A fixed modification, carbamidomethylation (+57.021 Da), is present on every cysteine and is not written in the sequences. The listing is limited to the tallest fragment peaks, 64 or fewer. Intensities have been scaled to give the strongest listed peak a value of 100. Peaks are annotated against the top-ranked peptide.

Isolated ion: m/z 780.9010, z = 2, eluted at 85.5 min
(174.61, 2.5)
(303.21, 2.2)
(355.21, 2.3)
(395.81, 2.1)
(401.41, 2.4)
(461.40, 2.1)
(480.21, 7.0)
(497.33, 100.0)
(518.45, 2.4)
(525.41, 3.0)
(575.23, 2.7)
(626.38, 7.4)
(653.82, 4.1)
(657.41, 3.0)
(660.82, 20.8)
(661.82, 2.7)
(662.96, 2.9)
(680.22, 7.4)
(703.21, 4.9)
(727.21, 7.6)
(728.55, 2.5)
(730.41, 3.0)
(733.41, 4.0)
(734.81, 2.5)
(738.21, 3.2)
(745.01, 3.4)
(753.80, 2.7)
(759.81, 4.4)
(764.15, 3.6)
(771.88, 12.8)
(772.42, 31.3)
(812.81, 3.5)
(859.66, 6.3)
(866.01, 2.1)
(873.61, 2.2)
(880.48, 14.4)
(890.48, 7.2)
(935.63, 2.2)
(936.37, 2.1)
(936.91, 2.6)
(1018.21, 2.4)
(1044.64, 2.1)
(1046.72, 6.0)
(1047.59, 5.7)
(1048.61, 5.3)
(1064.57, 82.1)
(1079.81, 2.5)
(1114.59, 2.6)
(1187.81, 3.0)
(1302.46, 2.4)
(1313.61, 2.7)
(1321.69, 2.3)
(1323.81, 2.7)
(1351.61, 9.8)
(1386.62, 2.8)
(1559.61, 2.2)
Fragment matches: y5 at 497.33; b10 at 1064.57; precursor-H2O++ at 771.88; y6 at 626.38; y5-NH3 at 480.21; b14 at 1386.62; b6 at 575.23; b5 at 518.45; b9 at 935.63; y3 at 303.21
Match: AALVYGQMTEPPGAR
Confidence in the match: near certain, 99%
PTMs: none; Calculated mass: 1559.7766 Da; Error: +6.9 ppm; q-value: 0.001; From protein: ATP synthase subunit beta (atpD, A0A975BXK7); Protein positions: 210-224; Neutral mass: 1559.787 Da

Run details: Sampled organism(s): Desulfonema magnum str. Montpellier. Sample conditions: material: cells; medium: propionate; extract: whole-cell lysate, in-solution tryptic digest (shotgun). enzyme=trypsin. Mass spectrometer used: Bruker Daltonics amaZon series. Fragment masses are of low resolution, good to about 0.5 m/z.